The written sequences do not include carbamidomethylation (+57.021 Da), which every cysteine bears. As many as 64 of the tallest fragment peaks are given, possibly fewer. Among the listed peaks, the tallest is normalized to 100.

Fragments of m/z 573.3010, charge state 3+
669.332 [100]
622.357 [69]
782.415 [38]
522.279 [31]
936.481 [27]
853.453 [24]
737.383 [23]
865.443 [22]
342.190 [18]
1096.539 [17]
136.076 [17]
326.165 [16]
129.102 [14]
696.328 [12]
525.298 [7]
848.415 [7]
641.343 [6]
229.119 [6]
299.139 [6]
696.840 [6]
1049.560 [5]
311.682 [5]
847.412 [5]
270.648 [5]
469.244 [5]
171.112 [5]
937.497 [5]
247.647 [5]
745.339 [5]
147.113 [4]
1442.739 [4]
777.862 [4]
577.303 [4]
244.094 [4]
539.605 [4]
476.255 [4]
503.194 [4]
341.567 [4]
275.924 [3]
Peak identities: 147.113 [y1], 525.298 [y4], 622.357 [y5], 311.682 [y5²⁺], 737.383 [y6], 865.443 [y7], 936.481 [y8], 1049.560 [y9], 342.190 [b3], 270.648 [b5²⁺], 669.332 [b6], 782.415 [b7], 853.453 [b8], 1096.539 [b10], 129.102 [y1-H2O], 848.415 [y7-NH3], 522.279 [b5-H2O], 326.165 [b6-H2O²⁺], 244.094 [QD internal], 136.076 [immonium Y]
Possible peptides:
* RANPTELAQDPSYKK [99%]
Modified residues: none | Formula: C74H120N22O25 | Calculated monoisotopic mass: 1716.8795 Da | Bond coverage: 9 of 14 | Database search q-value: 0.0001 | Protein match: Replication termination factor 2 (LOC113496500, A0A7E5VTA5) | Residues: 272-286 | Protein's organism: Trichoplusia ni | Neutral mass: 1716.881 Da | Residues the ladder does not order: R1-N3, P4-T5, S12-K14

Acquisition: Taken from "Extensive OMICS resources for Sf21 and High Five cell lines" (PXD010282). Organisms in this study: Spodoptera frugiperda and Trichoplusia ni. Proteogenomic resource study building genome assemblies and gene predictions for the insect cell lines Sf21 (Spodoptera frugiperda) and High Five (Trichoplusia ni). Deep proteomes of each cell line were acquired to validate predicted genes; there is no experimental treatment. Conditions of this sample: strain: High Five; material: cells; extract: tryptic peptides, high pH reversed-phase prefractionated; method: MaxQuant Andromeda peak list, HCD FTMS. Protease for the digest: trypsin. Note that fragments of known charge are reported as if singly charged.